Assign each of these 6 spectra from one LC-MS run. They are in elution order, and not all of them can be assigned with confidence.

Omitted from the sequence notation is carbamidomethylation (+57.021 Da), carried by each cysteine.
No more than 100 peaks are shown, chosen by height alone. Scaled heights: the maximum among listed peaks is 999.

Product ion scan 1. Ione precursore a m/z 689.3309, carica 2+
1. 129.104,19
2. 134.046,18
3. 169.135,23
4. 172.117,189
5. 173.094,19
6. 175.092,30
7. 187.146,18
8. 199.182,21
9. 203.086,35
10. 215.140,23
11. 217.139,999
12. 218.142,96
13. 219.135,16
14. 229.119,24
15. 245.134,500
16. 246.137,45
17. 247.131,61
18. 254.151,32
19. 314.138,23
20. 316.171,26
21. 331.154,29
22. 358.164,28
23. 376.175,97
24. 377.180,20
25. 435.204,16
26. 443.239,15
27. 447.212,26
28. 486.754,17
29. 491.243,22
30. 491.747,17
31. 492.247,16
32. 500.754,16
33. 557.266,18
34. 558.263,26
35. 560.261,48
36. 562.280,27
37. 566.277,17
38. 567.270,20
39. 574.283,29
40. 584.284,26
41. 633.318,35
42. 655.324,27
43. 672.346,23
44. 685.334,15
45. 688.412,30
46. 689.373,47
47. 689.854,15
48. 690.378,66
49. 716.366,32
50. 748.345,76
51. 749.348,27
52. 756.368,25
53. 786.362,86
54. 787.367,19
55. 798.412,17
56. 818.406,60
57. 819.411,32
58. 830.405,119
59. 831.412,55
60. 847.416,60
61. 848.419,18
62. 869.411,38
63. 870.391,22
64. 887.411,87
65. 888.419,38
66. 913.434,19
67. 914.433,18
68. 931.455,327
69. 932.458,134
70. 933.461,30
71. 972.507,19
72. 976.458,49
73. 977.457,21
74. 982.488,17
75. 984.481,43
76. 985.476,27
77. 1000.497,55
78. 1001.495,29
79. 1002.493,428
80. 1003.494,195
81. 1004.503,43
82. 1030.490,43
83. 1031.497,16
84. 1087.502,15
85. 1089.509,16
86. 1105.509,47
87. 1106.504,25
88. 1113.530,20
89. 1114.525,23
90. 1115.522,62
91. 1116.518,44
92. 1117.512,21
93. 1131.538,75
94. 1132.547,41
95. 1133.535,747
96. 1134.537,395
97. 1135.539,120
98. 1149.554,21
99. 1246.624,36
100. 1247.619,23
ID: MIMATNRPDTLD 99%
Labelled peaks: 134.046 y1, 173.094 AT internal, 175.092 MA-CO internal, 187.146 TL-CO internal, 203.086 MA internal, 215.140 TL internal, 217.139 a2, 218.142 a2 iso1, 229.119 y2-H2O, 245.134 b2, 246.137 b2 iso1, 247.131 y2, 314.138 PDT internal, 316.171 IMA internal, 358.164 b3-H2O, 376.175 b3, 377.180 b3 iso1, 443.239 ATNR internal, 447.212 b4, 557.266 b10-H2O(2+), 558.263 y10-H2O(2+), 560.261 y5, 566.277 b10(2+), 567.270 y10(2+), 716.366 y6, 818.406 b7, 819.411 b7 iso1, 830.405 y7, 831.412 y7 iso1, 931.455 y8, 932.458 y8 iso1, 933.461 y8 iso2, 984.481 y9-H2O, 985.476 y9-H2O iso1, 1002.493 y9, 1003.494 y9 iso1, 1004.503 y9 iso2, 1030.490 b9, 1031.497 b9 iso1, 1113.530 b10-H2O, 1114.525 b10-H2O iso1, 1115.522 y10-H2O, 1116.518 y10-H2O iso1, 1117.512 y10-H2O iso2, 1131.538 b10, 1132.547 b10 iso1, 1133.535 y10, 1134.537 y10 iso1, 1135.539 y10 iso2, 1246.624 y11, 1247.619 y11 iso1

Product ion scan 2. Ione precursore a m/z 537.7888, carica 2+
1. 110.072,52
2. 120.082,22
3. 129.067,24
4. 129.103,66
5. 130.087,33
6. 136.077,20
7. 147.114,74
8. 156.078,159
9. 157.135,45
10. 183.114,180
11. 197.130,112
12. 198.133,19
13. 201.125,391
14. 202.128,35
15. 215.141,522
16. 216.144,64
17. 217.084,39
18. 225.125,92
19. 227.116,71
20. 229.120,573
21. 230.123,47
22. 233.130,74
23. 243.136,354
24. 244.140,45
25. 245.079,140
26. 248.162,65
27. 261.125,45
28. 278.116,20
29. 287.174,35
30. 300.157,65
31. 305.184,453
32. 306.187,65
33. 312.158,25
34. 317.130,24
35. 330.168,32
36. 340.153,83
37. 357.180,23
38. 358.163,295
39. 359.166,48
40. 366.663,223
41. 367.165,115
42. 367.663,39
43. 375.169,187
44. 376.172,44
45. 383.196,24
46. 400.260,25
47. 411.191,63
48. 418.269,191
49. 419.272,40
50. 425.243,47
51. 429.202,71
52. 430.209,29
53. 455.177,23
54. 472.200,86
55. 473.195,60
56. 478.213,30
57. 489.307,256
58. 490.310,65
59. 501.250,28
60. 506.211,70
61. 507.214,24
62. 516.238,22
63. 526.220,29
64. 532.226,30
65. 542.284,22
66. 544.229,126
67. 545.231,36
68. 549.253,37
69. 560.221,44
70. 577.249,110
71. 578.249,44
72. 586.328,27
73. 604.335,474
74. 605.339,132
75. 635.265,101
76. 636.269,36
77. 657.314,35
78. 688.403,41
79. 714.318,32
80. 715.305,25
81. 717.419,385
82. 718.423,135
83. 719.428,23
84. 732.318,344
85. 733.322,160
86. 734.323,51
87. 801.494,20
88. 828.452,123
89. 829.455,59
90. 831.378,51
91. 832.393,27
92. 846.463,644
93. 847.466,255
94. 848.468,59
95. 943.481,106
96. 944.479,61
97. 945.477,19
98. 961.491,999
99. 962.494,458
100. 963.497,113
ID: IDEIDAIGTK 50%; or IDELDAIGTK 50%
The I/L forms fit the peaks equally well.
Labelled peaks under the best match: 129.103 y1-H2O, 130.087 y1-NH3, 147.114 y1, 201.125 a2, 202.128 a2 iso1, 215.141 EI-CO internal, 216.144 EI-CO internal iso1, 217.084 DE-CO internal, 225.125 EI-H2O internal, 229.120 b2, 230.123 b2 iso1, 243.136 EI internal, 244.140 EI internal iso1, 245.079 DE internal, 248.162 y2, 287.174 y3-H2O, 300.157 IDA internal, 305.184 y3, 306.187 y3 iso1, 330.168 a3, 340.153 b3-H2O, 357.180 DAIG internal, 358.163 b3, 359.166 b3 iso1, 400.260 y4-H2O, 418.269 y4, 419.272 y4 iso1, 429.202 EIDA internal, 430.209 EIDA internal iso1, 473.195 DEID internal, 489.307 y5, 490.310 y5 iso1, 586.328 y6-H2O, 604.335 y6, 605.339 y6 iso1, 657.314 b6, 717.419 y7, 718.423 y7 iso1, 719.428 y7 iso2, 828.452 y8-H2O, 829.455 y8-H2O iso1, 846.463 y8, 847.466 y8 iso1, 848.468 y8 iso2, 943.481 y9-H2O, 944.479 y9-H2O iso1, 945.477 y9-H2O iso2, 961.491 y9, 962.494 y9 iso1, 963.497 y9 iso2

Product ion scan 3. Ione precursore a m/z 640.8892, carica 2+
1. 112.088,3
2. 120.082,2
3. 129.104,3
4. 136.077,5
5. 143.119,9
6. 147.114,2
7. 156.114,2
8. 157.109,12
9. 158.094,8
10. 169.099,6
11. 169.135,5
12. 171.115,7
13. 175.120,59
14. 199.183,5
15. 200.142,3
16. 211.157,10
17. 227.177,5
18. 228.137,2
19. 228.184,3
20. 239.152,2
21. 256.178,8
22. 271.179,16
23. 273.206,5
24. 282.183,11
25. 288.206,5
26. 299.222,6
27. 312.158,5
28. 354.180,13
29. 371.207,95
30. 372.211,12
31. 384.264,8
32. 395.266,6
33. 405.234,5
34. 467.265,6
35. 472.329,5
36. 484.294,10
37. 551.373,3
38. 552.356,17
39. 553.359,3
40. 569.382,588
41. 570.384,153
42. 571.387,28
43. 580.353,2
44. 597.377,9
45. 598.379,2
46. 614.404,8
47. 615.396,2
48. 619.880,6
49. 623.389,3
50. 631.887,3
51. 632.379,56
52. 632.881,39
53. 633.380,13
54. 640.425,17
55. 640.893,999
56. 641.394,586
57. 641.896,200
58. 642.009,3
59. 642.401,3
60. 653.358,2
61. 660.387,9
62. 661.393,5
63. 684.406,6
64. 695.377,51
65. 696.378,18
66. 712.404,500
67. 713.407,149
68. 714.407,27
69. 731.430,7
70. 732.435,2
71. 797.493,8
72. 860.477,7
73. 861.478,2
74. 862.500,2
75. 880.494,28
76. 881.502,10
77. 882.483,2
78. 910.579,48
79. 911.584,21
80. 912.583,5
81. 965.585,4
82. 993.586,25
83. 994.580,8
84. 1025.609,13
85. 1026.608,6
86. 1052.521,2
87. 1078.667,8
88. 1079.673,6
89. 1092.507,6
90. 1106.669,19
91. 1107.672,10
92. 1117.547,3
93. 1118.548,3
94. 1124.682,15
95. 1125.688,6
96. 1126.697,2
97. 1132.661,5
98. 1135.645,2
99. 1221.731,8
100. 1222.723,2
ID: RVDILDPALLR 99%
Labelled peaks: 112.088 imm. R-NH3, 157.109 y1-H2O, 158.094 y1-NH3, 169.099 PA internal, 175.120 y1, 199.183 IL-CO internal, 227.177 IL internal, 228.184 a2, 239.152 b2-NH3, 256.178 b2, 271.179 y2-NH3, 282.183 PAL internal, 288.206 y2, 354.180 b3-NH3, 371.207 b3, 372.211 b3 iso1, 384.264 y3-NH3, 395.266 PALL internal, 405.234 b7(2+), 467.265 b4-NH3, 472.329 y4, 484.294 b4, 552.356 y5-NH3, 553.359 y5-NH3 iso1, 569.382 y5, 570.384 y5 iso1, 571.387 y5 iso2, 580.353 b5-NH3, 597.377 b5, 598.379 b5 iso1, 631.887 prec-H2O(2+), 632.379 prec-NH3(2+), 632.881 prec-NH3(2+) iso1, 633.380 prec-NH3(2+) iso2, 640.893 prec(2+), 641.394 prec(2+) iso1, 641.896 prec(2+) iso2, 642.401 prec(2+) iso3, 684.406 y6, 695.377 b6-NH3, 696.378 b6-NH3 iso1, 712.404 b6, 713.407 b6 iso1, 714.407 b6 iso2, 797.493 y7, 880.494 b8, 881.502 b8 iso1, 910.579 y8, 911.584 y8 iso1, 912.583 y8 iso2, 965.585 a9, 993.586 b9, 1025.609 y9, 1026.608 y9 iso1, 1078.667 a10, 1079.673 a10 iso1, 1106.669 b10, 1107.672 b10 iso1, 1124.682 y10, 1125.688 y10 iso1, 1126.697 y10 iso2

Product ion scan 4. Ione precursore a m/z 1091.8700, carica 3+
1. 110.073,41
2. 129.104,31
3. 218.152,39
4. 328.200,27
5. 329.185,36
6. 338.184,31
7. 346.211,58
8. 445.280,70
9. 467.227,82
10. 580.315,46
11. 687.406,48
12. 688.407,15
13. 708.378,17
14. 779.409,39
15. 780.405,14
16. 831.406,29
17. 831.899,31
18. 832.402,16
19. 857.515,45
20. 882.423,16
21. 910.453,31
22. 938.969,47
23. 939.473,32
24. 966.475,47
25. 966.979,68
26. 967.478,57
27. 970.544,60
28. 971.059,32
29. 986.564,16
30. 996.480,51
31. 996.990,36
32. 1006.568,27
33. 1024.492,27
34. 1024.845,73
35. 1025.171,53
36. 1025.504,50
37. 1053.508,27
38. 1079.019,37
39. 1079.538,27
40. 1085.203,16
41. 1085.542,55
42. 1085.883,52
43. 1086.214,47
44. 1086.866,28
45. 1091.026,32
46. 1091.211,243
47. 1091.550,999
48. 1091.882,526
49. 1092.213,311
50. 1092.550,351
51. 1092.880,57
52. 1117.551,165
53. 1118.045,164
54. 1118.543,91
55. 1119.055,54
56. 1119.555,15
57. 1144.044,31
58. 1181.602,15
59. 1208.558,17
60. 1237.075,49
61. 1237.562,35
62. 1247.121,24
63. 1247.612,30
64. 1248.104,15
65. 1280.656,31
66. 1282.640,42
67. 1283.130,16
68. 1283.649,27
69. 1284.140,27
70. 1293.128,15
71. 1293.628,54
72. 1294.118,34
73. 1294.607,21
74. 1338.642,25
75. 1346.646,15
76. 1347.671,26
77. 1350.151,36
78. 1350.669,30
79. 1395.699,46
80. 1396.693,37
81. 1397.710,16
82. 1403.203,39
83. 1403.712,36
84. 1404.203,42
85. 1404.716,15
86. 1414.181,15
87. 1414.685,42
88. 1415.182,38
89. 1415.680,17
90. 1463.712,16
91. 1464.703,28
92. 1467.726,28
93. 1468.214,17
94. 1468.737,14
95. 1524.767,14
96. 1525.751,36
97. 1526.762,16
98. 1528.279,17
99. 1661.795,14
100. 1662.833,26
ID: [+42.0106]-EAGMIALRRGATELTHEDYMEGILEVQAK 90%
Labelled peaks: 110.073 imm. H, 129.104 y1-H2O, 218.152 y2, 328.200 y3-H2O, 329.185 y3-NH3, 346.211 y3, 445.280 y4, 687.406 y6, 688.407 y6 iso1, 831.406 y14(2+), 857.515 y8, 986.564 y9, 1053.508 y18(2+), 1079.019 b19(2+), 1091.882 prec(3+), 1092.213 prec(3+) iso1, 1092.550 prec(3+) iso2, 1092.880 prec(3+) iso3, 1117.551 y20(2+), 1118.045 y20(2+) iso1, 1118.543 y20(2+) iso2, 1280.656 y11, 1350.669 b24(2+), 1395.699 y12, 1396.693 y12 iso1, 1464.703 b26(2+), 1661.795 y14

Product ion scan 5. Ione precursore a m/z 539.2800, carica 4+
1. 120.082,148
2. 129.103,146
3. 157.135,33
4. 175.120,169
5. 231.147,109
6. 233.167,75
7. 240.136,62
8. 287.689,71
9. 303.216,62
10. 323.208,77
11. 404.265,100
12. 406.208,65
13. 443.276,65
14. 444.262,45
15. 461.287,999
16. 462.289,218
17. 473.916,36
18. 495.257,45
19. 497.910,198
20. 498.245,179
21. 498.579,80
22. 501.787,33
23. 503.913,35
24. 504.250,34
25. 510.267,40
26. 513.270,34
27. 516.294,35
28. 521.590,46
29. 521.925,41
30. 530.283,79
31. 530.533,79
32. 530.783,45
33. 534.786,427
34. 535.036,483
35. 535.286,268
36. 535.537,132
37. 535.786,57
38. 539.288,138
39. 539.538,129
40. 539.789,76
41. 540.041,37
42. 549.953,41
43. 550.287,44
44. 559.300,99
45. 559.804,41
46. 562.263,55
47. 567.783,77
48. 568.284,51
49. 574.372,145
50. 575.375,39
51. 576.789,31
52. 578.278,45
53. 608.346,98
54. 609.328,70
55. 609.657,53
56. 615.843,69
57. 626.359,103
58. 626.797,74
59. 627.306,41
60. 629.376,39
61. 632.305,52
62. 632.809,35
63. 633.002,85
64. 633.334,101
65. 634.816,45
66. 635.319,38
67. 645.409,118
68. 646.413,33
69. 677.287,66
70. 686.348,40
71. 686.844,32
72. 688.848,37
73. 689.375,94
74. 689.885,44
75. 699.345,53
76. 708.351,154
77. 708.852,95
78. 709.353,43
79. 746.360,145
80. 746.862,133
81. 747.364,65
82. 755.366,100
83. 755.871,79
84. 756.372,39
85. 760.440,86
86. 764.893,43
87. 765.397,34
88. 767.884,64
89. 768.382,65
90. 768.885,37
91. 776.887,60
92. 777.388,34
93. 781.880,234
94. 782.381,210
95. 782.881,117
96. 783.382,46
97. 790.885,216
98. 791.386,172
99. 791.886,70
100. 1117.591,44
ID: [+43.0058]-EHAPSIVFIDEIDAIGTKR 90%
Labelled peaks: 120.082 imm. F, 175.120 y1, 231.147 y4(2+), 287.689 y5(2+), 303.216 y2, 323.208 y6(2+), 404.265 y3, 443.276 y4-H2O, 444.262 y4-NH3, 461.287 y4, 462.289 y4 iso1, 501.787 y9(2+), 534.786 prec-H2O(4+), 535.036 prec-NH3(4+), 535.286 prec-NH3(4+) iso1, 535.537 prec-NH3(4+) iso2, 535.786 prec-NH3(4+) iso3, 539.288 prec(4+), 539.538 prec(4+) iso1, 539.789 prec(4+) iso2, 540.041 prec(4+) iso3, 559.300 y10(2+), 559.804 y10(2+) iso1, 567.783 b10-H2O(2+), 568.284 b10-H2O(2+) iso1, 574.372 y5, 575.375 y5 iso1, 576.789 b10(2+), 615.843 y11(2+), 632.305 b11-H2O(2+), 632.809 b11-H2O(2+) iso1, 645.409 y6, 646.413 y6 iso1, 688.848 b12-H2O(2+), 689.375 y12(2+), 746.360 b13-H2O(2+), 746.862 b13-H2O(2+) iso1, 747.364 b13-H2O(2+) iso2, 755.366 b13(2+), 755.871 b13(2+) iso1, 756.372 b13(2+) iso2, 760.440 y7, 781.880 b14-H2O(2+), 782.381 b14-H2O(2+) iso1, 782.881 b14-H2O(2+) iso2, 783.382 b14-H2O(2+) iso3, 790.885 b14(2+), 791.386 b14(2+) iso1, 791.886 b14(2+) iso2, 1117.591 y10

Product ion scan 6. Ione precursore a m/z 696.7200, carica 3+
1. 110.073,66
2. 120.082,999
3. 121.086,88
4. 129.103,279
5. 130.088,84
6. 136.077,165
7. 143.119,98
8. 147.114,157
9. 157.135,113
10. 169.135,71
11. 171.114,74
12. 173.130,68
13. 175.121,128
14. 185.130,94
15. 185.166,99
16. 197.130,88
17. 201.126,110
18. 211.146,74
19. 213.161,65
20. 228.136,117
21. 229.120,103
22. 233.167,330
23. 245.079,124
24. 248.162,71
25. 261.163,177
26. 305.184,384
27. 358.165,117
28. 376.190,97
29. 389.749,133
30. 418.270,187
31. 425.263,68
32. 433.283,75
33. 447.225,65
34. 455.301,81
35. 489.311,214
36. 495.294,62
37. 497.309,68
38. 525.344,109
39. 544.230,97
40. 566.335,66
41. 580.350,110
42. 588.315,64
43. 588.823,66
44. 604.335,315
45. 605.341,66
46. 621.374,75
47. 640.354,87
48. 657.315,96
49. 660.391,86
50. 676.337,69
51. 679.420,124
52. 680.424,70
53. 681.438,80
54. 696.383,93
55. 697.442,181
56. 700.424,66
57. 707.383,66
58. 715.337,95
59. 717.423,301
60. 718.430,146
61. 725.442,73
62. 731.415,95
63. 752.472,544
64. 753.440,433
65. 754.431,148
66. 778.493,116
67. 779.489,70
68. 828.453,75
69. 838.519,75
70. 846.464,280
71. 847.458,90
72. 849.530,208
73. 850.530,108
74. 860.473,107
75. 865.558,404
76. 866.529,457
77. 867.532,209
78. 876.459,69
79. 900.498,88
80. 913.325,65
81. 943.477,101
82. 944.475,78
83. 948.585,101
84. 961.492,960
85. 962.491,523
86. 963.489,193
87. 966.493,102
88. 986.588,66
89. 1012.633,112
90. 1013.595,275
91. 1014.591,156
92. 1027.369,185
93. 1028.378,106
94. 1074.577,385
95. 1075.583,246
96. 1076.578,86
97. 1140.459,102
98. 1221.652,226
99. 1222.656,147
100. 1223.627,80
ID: KEKAPSIIFIDELDAIGTK 90%
Labelled peaks: 120.082 imm. F, 121.086 imm. F iso1, 129.103 y1-H2O, 130.088 y1-NH3, 147.114 y1, 201.126 y4-NH3(2+), 248.162 y2, 305.184 y3, 358.165 IDE internal, 376.190 FID internal, 418.270 y4, 425.263 b8-H2O(2+), 489.311 y5, 604.335 y6, 605.341 y6 iso1, 717.423 y7, 718.430 y7 iso1, 828.453 y8-H2O, 846.464 y8, 849.530 b8-H2O, 850.530 b8-H2O iso1, 943.477 y9-H2O, 944.475 y9-H2O iso1, 961.492 y9, 962.491 y9 iso1, 963.489 y9 iso2, 1074.577 y10, 1075.583 y10 iso1, 1076.578 y10 iso2, 1221.652 y11, 1222.656 y11 iso1

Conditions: Taxonomy: Homo sapiens. Fragment ions were generated by HCD.